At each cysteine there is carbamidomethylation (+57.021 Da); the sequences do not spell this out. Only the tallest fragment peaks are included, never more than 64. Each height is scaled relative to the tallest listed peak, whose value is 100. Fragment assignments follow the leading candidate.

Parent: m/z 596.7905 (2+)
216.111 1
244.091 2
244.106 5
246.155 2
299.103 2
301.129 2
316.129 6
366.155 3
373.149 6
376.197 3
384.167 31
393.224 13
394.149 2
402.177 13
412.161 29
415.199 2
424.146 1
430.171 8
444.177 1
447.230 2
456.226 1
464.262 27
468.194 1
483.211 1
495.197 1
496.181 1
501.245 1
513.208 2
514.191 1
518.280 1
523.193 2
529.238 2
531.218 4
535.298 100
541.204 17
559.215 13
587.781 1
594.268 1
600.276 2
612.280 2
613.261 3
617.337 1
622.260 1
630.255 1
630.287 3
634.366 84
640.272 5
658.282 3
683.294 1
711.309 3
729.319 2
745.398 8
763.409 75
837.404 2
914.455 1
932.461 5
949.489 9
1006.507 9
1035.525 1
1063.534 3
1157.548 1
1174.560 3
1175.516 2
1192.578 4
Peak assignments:
246.155	y2 +AR
393.224	y3 +F
464.262	y4 +A
535.298	y5 +A
634.366	y6 +V
763.409	y7 +E
949.489	y8 +W
1006.507	y9 +G
1063.534	y10 +G
244.091	b3 +EGG
430.171	b4 +W
559.215	b5 +E
658.282	b6 +V
729.319	b7 +A
376.197	y3-NH3
447.230	y4-NH3
617.337	y6-NH3
745.398	y7-H2O
932.461	y8-NH3
412.161	b4-H2O
541.204	b5-H2O
640.272	b6-H2O
711.309	b7-H2O
402.177	a4
531.218	a5
630.287	a6
587.781	precursor-H2O++
1192.578	precursor
216.111	int(GW-CO)
244.106	int(GW)
301.129	int(GGW)
316.129	int(WE)
373.149	int(GWE)
415.199	int(WEV)
Putative IDs: {"EGGWEVAAFAR": 0.99}
Calculated mass: 1191.5673 Da
Matched intensity: 86%
Cleavages seen: 9 of 10
Protein match: TonB-dependent receptor (CCNA_02048, A0A0H3C9P0)
Observed mass: 1191.566 Da
Residues whose order the peaks leave open: A10-R11

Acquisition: Origin (species): Caulobacter vibrioides NA1000. Recorded for this sample: strain: NA1000; material: whole cells. Enzyme: trypsin. What were the spectra measured on? timsTOF Pro.